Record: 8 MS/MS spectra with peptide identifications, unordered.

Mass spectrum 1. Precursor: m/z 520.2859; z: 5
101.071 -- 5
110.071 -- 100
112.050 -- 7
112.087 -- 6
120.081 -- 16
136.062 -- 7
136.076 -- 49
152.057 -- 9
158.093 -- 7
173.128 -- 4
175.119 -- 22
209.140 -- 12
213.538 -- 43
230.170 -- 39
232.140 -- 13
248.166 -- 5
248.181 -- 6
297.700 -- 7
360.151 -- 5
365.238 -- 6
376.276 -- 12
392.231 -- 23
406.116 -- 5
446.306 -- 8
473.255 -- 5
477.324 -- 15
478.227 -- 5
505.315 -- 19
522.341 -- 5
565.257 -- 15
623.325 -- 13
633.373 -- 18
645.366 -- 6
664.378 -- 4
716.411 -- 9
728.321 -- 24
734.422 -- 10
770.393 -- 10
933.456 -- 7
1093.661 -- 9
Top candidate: (+229.16)-YTEFYHVPTHSDASK(+229.16)K(+229.16) (probable)
Modifications: a TMT 6/10/11-plex tag on the N-terminus, a TMT 6/10/11-plex tag on K15 and a TMT 6/10/11-plex tag on K16
Theoretical neutral mass: 2596.3894 Da
Mass error: +1.4 ppm
From protein: PDZ and LIM domain protein 5 (PDLIM5, Q96HC4)
Organism: Homo sapiens
Marked peaks: 110.071 Imm-H | 136.076 Imm-Y | 230.170 tag ion | 120.081 Imm-F | 623.325 b3 | 376.276 y1 | 770.393 b4 | 1093.661 y6 | 446.306 y4^2 | 933.456 b5 | 365.238 a1

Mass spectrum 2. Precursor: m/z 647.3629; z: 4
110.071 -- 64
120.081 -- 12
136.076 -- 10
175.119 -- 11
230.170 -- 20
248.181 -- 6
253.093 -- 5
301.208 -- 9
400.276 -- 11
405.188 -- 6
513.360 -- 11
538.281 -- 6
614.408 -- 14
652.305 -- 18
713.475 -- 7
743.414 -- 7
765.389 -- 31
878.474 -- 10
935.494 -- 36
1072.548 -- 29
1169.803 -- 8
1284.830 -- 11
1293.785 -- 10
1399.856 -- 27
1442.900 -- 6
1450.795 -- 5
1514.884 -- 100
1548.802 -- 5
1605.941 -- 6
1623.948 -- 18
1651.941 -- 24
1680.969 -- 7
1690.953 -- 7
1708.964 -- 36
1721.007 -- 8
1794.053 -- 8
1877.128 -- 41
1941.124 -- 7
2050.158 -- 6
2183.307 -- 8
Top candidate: (+229.16)-AVLTVVK(+229.16)DDDHGILDQFSR (secure)
Modifications: a TMT 6/10/11-plex tag on the N-terminus and a TMT 6/10/11-plex tag on K7
Theoretical neutral mass: 2585.4219 Da
Mass error: +0.2 ppm
From protein: PALM2-AKAP2 fusion protein (PALM2AKAP2, Q9Y2D5)
Organism: Homo sapiens
Marked peaks: 1514.884 b10 | 110.071 Imm-H | 935.494 y8 | 1708.964 b12 | 765.389 y6 | 1072.548 y9 | 1399.856 b9 | 1651.941 b11 | 230.170 tag ion | 652.305 y5 | 1623.948 a11 | 614.408 b4 | 120.081 Imm-F | 1284.830 b8 | 400.276 b2 | 513.360 b3 | 175.119 y1 | 878.474 y7 | 301.208 b1 | 1169.803 b7 | 1690.953 b12-H2O | 713.475 b5 | 1680.969 a12 | 2050.158 b15 | 253.093 internal DH

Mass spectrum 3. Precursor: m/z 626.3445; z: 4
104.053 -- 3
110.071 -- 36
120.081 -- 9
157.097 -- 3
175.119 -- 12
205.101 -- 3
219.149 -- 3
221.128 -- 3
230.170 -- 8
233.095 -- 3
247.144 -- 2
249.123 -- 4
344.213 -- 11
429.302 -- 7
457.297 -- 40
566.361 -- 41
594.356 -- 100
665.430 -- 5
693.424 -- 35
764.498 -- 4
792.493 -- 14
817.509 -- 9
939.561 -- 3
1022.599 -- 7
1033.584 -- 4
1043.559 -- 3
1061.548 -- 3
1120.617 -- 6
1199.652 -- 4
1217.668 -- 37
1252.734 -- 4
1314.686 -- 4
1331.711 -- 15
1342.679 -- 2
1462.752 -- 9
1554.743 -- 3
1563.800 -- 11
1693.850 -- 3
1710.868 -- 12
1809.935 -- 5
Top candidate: (+229.16)-NLHVVFTMNPSSEGLK(+229.16)DR (secure)
Modifications: a TMT 6/10/11-plex tag on the N-terminus and a TMT 6/10/11-plex tag on K16
Theoretical neutral mass: 2501.3466 Da
Mass error: +0.9 ppm
From protein: Cytoplasmic dynein 1 heavy chain 1 (DYNC1H1, Q14204)
Organism: Homo sapiens
Marked peaks: 594.356 b3 | 566.361 a3 | 457.297 b2 | 1217.668 y9 | 110.071 Imm-H | 693.424 b4 | 1331.711 y10 | 792.493 b5 | 1710.868 y13 | 175.119 y1 | 344.213 b1 | 1563.800 y12 | 1462.752 y11 | 120.081 Imm-F | 817.509 y5 | 230.170 tag ion | 429.302 a2 | 1022.599 b7-H2O | 1120.617 y8 | 665.430 a4 | 1809.935 y14 | 1033.584 y7 | 1199.652 y9-H2O | 764.498 a5 | 1314.686 y10-NH3 | 249.123 internal FT | 104.053 Imm-M | 1693.850 y13-NH3 | 221.128 internal FT-CO | 939.561 b6 | 233.095 internal TM | 205.101 internal TM-CO | 219.149 internal VF-CO | 247.144 internal VF

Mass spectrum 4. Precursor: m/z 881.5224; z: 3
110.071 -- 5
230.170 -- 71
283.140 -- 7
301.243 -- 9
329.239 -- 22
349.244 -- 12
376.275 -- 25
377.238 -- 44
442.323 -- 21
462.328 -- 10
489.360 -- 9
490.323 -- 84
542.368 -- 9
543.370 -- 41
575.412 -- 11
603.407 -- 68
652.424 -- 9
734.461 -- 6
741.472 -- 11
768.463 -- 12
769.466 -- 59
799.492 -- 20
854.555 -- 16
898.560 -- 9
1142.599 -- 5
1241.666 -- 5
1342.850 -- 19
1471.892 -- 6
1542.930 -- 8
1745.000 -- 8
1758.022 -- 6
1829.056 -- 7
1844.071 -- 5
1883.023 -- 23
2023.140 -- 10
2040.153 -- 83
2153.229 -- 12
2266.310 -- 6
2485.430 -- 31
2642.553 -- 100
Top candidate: (+229.16)-FLIPNASQAESK(+229.16)VFYLK(+229.16) (secure)
Modifications: a TMT 6/10/11-plex tag on the N-terminus, a TMT 6/10/11-plex tag on K12 and a TMT 6/10/11-plex tag on K17
Theoretical neutral mass: 2641.5452 Da
Mass error: +0.1 ppm
From protein: 14-3-3 protein zeta/delta (YWHAZ, P63104)
Organism: Homo sapiens
Marked peaks: 2642.553 precursor | 490.323 b2 | 2040.153 y14 | 230.170 tag ion | 603.407 b3 | 377.238 b1 | 376.275 y1 | 799.492 y4 | 1342.850 y7 | 2153.229 y15 | 349.244 a1 | 575.412 a3 | 462.328 a2 | 2023.140 y14-NH3 | 652.424 y3 | 898.560 y5 | 489.360 y2 | 1542.930 y9 | 1745.000 b12 | 283.140 internal PNA | 1829.056 y12 | 2266.310 y16 | 1471.892 y8 | 1758.022 y11 | 1844.071 b13

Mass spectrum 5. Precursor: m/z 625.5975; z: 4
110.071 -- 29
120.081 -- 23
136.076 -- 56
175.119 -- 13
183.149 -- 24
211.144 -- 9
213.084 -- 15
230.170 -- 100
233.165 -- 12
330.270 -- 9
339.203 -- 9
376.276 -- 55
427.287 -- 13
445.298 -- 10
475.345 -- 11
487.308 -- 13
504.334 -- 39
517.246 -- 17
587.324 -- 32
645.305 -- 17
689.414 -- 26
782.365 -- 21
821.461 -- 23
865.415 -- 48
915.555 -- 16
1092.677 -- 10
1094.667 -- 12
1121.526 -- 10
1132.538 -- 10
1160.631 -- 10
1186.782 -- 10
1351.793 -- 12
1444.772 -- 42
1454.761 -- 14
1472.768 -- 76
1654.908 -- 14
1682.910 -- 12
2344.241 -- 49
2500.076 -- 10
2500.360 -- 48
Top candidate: (+229.16)-IDEYDYSK(+229.16)PIQGQQK(+229.16) (secure)
Modifications: a TMT 6/10/11-plex tag on the N-terminus, a TMT 6/10/11-plex tag on K8 and a TMT 6/10/11-plex tag on K15
Theoretical neutral mass: 2498.3625 Da
Mass error: -0.7 ppm
From protein: Succinate dehydrogenase [ubiquinone] flavoprotein subunit, mitochondrial (SDHA, P31040)
Organism: Homo sapiens
Marked peaks: 230.170 tag ion | 1472.768 b8 | 136.076 Imm-Y | 376.276 y1 | 865.415 b5 | 1444.772 a8 | 504.334 y2 | 587.324 b3 | 689.414 y4 | 1454.761 b8-H2O | 1654.908 a10 | 487.308 y2-NH3 | 1682.910 b10 | 339.203 internal PIQ

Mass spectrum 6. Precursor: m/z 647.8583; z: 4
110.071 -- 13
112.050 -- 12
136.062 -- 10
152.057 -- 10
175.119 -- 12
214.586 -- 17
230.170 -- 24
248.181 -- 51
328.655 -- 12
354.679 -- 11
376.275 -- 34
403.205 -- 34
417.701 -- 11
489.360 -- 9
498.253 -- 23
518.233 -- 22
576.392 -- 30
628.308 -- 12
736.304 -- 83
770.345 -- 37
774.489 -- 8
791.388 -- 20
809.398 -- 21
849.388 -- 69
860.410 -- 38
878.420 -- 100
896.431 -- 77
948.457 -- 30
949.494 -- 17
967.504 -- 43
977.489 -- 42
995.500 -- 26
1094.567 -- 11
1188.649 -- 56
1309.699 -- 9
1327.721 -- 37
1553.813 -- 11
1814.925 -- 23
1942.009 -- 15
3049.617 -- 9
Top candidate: (+229.16)-C(+57.02)EHNLSK(+229.16)PEFNPTSIK(+229.16) (secure)
Modifications: a TMT 6/10/11-plex tag on the N-terminus, carbamidomethylation on C1, a TMT 6/10/11-plex tag on K7 and a TMT 6/10/11-plex tag on K16
Theoretical neutral mass: 2587.4037 Da
Mass error: +0.2 ppm
From protein: Dynactin subunit 4 (DCTN4, Q9UJW0)
Organism: Homo sapiens
Marked peaks: 770.345 b4 | 1327.721 b7 | 376.275 y1 | 576.392 y3 | 230.170 tag ion | 1814.925 b11 | 110.071 Imm-H | 328.655 b3^2 | 628.308 a3 | 1553.813 b9 | 489.360 y2 | 1309.699 b7-H2O | 774.489 y5

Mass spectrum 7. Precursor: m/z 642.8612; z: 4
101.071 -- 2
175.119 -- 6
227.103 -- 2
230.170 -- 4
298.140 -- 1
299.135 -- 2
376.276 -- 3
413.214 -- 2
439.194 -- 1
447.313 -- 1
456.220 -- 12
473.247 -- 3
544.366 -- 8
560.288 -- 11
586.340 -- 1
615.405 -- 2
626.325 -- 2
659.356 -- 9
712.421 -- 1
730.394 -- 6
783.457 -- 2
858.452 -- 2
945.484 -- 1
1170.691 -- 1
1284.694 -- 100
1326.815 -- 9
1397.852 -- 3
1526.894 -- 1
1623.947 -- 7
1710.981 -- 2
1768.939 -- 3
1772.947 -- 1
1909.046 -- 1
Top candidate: (+229.16)-NTDVAQSPEAPK(+229.16)QEAPAK(+229.16) (secure)
Modifications: a TMT 6/10/11-plex tag on the N-terminus, a TMT 6/10/11-plex tag on K12 and a TMT 6/10/11-plex tag on K18
Theoretical neutral mass: 2567.4164 Da
Mass error: -0.3 ppm
From protein: Ribosome-binding protein 1 (RRBP1, Q9P2E9)
Organism: Homo sapiens
Marked peaks: 560.288 b3 | 1326.815 y8 | 659.356 b4 | 544.366 y3 | 1623.947 y11 | 730.394 b5 | 230.170 tag ion | 1397.852 y9 | 376.276 y1 | 858.452 b6 | 1710.981 y12 | 615.405 y4 | 783.457 internal PK(+229.16)QEA | 101.071 Imm-Q | 447.313 y2 | 945.484 b7 | 1526.894 y10 | 298.140 internal PEA | 712.421 internal PK(+229.16)QE

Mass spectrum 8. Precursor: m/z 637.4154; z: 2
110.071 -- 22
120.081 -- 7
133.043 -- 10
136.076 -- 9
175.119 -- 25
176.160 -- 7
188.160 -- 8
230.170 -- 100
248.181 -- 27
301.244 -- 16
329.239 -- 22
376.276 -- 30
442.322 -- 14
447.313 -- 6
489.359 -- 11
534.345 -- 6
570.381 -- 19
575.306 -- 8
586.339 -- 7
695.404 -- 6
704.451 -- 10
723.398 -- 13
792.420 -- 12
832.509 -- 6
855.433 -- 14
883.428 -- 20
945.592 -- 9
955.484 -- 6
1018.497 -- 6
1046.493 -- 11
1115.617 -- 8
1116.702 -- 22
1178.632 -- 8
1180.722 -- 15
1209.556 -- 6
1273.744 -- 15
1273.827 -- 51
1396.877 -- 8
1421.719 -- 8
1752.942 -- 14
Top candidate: (+229.16)-VLQIGSAK(+229.16) (secure)
Modifications: a TMT 6/10/11-plex tag on the N-terminus and a TMT 6/10/11-plex tag on K8
Theoretical neutral mass: 1272.8171 Da
Mass error: -0.7 ppm
From protein: Tryptophan--tRNA ligase, mitochondrial (WARS2, Q9UGM6)
Organism: Homo sapiens
Marked peaks: 230.170 tag ion | 1273.827 precursor | 376.276 y1 | 329.239 b1 | 570.381 b3 | 301.244 a1 | 442.322 b2 | 704.451 y5 | 945.592 y7 | 832.509 y6 | 447.313 y2 | 534.345 y3

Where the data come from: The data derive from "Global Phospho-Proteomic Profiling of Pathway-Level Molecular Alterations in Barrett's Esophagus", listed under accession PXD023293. Sample species: Homo sapiens. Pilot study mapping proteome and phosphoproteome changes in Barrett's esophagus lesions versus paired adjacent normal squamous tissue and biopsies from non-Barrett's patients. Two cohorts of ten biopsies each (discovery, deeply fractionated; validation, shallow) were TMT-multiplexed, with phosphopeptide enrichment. Protein cleavage by trypsin. MS/MS acquired on Q Exactive HF-X. Fragment peaks have been charge-reduced to 1+ wherever their charge could be determined.